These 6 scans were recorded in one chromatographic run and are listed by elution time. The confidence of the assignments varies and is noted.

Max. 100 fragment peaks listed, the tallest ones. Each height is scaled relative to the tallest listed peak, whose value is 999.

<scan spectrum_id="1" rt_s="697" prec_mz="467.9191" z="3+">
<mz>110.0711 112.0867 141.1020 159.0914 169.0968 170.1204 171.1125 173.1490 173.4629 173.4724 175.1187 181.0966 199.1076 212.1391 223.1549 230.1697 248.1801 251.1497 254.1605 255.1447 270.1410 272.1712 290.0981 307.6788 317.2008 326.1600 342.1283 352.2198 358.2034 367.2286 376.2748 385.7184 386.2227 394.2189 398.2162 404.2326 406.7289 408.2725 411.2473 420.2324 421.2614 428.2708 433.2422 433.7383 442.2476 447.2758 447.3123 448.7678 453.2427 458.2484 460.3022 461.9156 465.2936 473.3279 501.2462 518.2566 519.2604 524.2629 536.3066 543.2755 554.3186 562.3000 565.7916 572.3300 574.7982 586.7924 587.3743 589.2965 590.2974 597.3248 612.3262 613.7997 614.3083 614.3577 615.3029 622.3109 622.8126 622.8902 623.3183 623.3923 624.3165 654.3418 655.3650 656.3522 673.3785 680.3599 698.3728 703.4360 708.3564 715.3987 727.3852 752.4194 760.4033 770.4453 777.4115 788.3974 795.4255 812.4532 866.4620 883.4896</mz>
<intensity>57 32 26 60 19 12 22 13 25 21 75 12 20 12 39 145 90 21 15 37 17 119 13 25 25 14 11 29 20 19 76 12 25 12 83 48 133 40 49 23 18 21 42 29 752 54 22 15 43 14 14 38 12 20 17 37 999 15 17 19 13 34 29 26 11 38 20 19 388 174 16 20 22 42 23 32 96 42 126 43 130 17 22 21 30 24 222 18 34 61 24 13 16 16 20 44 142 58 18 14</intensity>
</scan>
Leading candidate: [+229.1629]-SSDAPTWRPR
Probability: 0.99
From protein: GYF domain-containing protein (CTHT_0064880, G0SG34)
Peak annotations: {"175.1187": "y1", "272.1712": "y2", "428.2708": "y3", "307.6788": "y4^2", "715.3987": "y5", "358.2034": "y5^2", "812.4532": "y6", "406.7289": "y6^2", "883.4896": "y7", "442.2476": "y7^2", "543.2755": "y9^2", "317.2008": "b1", "404.2326": "b2", "519.2604": "b3", "590.2974": "b4", "788.3974": "b6", "565.7916": "b8^2", "254.1605": "y2-H2O", "255.1447": "y2-NH3", "411.2473": "y3-NH3", "597.3248": "y4-NH3", "698.3728": "y5-NH3", "795.4255": "y6-NH3", "398.2162": "y6-NH3^2", "866.4620": "y7-NH3", "433.2422": "y7-H2O^2", "433.7383": "y7-NH3^2", "386.2227": "b2-H2O", "501.2462": "b3-H2O", "562.3000": "a4", "760.4033": "a6", "461.9156": "p-H2O^3", "141.1020": "int. AP-CO", "169.0968": "int. AP", "171.1125": "int. PT-CO", "181.0966": "int. PT-H2O", "199.1076": "int. PT", "112.0867": "imm. R-NH3", "159.0914": "imm. W", "230.1697": "cleaved tag"}

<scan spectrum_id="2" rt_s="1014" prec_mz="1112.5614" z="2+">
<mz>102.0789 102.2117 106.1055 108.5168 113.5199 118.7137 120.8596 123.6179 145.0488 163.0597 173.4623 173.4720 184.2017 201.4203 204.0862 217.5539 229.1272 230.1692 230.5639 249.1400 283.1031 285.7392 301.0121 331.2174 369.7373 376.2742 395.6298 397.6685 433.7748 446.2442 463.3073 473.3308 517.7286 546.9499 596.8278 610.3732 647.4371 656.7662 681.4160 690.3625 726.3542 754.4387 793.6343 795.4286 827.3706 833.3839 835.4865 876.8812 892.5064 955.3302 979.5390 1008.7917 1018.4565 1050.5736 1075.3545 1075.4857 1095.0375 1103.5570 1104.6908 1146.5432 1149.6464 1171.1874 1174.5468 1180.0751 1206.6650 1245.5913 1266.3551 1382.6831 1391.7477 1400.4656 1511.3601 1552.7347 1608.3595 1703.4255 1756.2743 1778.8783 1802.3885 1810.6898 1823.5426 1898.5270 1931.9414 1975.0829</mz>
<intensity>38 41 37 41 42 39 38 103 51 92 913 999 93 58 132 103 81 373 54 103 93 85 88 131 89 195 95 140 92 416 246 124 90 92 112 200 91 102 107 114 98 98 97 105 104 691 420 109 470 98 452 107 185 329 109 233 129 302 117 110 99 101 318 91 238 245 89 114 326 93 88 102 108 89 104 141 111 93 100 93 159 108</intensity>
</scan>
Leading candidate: [+229.1629]-TN[+0.9840]GNTDGQGVASGPGAFSK[+229.1629]
Probability: 0.98
From protein: ubiquitinyl hydrolase 1 (CTHT_0063590, G0SEF8)
Peak annotations: {"376.2742": "y1", "463.3073": "y2", "610.3732": "y3", "681.4160": "y4", "835.4865": "y6", "892.5064": "y7", "979.5390": "y8", "1050.5736": "y9", "1149.6464": "y10", "1206.6650": "y11", "1391.7477": "y13", "1778.8783": "y17", "331.2174": "b1", "446.2442": "b2", "833.3839": "b6", "1018.4565": "b8", "1075.4857": "b9", "1174.5468": "b10", "1245.5913": "b11", "1103.5570": "p-H2O^2", "230.1692": "cleaved tag"}

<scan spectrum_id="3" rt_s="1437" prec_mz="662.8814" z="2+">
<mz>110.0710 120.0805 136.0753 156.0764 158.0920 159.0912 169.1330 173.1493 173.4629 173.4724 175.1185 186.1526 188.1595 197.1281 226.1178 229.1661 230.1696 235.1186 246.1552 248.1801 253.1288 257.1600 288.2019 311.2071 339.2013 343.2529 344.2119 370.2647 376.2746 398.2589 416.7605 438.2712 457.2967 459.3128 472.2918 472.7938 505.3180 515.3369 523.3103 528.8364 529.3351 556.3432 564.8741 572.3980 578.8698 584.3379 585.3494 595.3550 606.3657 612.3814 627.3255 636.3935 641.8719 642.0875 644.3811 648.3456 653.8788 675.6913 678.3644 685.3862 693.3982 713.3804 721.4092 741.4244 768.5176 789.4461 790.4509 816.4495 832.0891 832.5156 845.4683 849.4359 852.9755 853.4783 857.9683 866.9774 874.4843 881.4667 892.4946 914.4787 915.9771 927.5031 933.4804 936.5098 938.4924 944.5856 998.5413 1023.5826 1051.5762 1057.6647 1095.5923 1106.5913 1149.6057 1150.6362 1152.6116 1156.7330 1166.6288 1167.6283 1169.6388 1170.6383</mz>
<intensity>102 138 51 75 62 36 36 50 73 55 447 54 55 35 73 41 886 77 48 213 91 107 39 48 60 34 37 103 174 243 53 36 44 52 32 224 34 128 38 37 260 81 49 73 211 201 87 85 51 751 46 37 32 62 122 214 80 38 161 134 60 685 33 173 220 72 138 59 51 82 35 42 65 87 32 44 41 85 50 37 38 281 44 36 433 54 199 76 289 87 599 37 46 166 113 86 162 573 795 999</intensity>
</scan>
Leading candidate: [+229.1629]-PAWEPAGLVR
Probability: 0.99
From protein: Uncharacterized protein (CTHT_0068610, G0SH41)
Peak annotations: {"175.1185": "y1", "612.3814": "y6", "741.4244": "y7", "927.5031": "y8", "998.5413": "y9", "398.2589": "b2", "584.3379": "b3", "713.3804": "b4", "881.4667": "b6", "938.4924": "b7", "1051.5762": "b8", "1150.6362": "b9", "158.0920": "y1-NH3", "257.1600": "y2-NH3", "595.3550": "y6-NH3", "370.2647": "a2", "556.3432": "a3", "685.3862": "a4", "853.4783": "a6", "1023.5826": "a8", "653.8788": "p-H2O^2", "226.1178": "int. PAG", "339.2013": "int. PAGL", "438.2712": "int. PAGLV", "159.0912": "imm. W", "230.1696": "cleaved tag"}

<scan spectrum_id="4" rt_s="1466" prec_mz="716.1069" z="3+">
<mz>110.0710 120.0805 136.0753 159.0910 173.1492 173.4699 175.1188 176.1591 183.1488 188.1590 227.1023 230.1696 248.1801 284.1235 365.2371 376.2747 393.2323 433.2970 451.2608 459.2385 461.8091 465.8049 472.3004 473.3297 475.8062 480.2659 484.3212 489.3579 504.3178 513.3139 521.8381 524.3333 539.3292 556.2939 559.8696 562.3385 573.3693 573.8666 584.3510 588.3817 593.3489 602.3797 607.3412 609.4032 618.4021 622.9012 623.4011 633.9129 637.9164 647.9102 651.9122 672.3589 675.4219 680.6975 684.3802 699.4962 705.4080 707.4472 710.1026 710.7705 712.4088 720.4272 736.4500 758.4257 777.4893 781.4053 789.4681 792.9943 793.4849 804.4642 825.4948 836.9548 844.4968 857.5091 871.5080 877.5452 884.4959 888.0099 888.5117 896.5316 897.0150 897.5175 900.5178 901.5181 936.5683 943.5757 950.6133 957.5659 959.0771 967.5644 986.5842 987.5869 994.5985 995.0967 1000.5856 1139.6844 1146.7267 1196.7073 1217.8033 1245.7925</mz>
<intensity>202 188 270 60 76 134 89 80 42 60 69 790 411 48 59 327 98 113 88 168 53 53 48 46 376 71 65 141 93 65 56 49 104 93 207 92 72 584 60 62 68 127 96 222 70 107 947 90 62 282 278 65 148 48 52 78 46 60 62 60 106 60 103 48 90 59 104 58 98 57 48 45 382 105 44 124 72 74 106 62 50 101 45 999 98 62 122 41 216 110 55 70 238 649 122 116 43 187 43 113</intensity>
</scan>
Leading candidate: [+229.1629]-YSLK[+229.1629]PVVPELE[+57.0215]K[+229.1629]
Probability: 0.90
From protein: Phosphoglycerate kinase (CTHT_0037370, G0S7X8)
Peak annotations: {"376.2747": "y1", "562.3385": "y2", "675.4219": "y3", "804.4642": "y4", "901.5181": "y5", "451.2608": "y5^2", "1000.5856": "y6", "1196.7073": "y8", "777.4893": "y9^2", "877.5452": "y11^2", "393.2323": "b1", "480.2659": "b2", "593.3489": "b3", "950.6133": "b4", "475.8062": "b4^2", "524.3333": "b5^2", "1146.7267": "b6", "573.8666": "b6^2", "1245.7925": "b7", "623.4011": "b7^2", "736.4500": "b9^2", "792.9943": "b10^2", "884.4959": "y5-NH3", "365.2371": "a1", "1217.8033": "a7", "710.1026": "p-H2O^3", "136.0753": "imm. Y", "230.1696": "cleaved tag"}

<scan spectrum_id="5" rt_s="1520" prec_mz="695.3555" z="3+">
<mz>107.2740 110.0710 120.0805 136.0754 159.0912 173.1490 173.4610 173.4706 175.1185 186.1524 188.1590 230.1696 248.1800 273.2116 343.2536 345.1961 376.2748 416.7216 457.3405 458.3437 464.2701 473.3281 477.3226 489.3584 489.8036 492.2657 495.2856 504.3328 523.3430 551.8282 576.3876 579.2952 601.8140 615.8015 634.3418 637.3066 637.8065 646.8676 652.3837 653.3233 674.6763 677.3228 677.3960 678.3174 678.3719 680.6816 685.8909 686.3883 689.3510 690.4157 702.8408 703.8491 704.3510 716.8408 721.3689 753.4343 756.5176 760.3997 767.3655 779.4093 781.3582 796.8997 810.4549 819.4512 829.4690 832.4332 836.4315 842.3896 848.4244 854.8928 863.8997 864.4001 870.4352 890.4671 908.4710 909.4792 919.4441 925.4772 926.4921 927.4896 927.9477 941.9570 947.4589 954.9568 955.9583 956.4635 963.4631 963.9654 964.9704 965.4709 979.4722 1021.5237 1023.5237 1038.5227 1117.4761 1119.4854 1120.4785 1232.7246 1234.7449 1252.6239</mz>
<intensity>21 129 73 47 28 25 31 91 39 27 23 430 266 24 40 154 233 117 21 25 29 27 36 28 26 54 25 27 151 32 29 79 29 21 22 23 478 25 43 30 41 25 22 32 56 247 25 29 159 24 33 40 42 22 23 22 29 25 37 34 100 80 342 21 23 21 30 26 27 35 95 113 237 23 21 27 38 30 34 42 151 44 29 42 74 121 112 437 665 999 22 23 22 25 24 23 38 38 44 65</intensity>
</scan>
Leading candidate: no reliable match

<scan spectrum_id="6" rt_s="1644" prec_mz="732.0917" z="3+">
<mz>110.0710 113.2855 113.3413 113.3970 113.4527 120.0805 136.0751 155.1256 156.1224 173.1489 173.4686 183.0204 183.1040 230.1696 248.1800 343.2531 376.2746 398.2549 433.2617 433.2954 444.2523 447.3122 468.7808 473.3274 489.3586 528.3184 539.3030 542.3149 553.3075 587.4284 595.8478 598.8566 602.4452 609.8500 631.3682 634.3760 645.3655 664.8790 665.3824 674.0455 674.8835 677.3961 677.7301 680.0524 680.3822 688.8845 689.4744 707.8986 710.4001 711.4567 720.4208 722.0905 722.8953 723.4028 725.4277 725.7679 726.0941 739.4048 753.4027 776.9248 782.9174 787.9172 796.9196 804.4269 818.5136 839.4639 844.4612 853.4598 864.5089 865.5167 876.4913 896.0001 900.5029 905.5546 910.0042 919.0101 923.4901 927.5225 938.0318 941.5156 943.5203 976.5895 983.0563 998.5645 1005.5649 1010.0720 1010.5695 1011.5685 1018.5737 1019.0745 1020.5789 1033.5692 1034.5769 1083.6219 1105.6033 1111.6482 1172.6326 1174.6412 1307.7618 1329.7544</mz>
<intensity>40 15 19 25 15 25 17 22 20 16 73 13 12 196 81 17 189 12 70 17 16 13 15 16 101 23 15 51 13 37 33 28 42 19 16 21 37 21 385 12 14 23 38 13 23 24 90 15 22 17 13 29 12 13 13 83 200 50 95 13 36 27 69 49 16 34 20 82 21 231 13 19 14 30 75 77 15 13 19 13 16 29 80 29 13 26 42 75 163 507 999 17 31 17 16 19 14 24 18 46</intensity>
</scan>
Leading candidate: none found

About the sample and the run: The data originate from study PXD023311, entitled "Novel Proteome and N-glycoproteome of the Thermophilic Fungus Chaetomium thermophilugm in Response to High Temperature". Sample source (organism): Thermochaetoides thermophila. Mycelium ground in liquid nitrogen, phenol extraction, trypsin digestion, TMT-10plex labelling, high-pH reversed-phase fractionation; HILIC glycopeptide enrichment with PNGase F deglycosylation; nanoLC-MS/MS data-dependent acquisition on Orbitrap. Sample conditions: strain: CGMCC 3.17990; material: mycelium; medium: CCM medium; time: 3 days growth; temperature: 30, 50 and 55 °C mixed in one TMT set; fraction: 13. Protease used: trypsin. Tandem mass spectra were obtained on Q Exactive Plus by means of HCD fragmentation.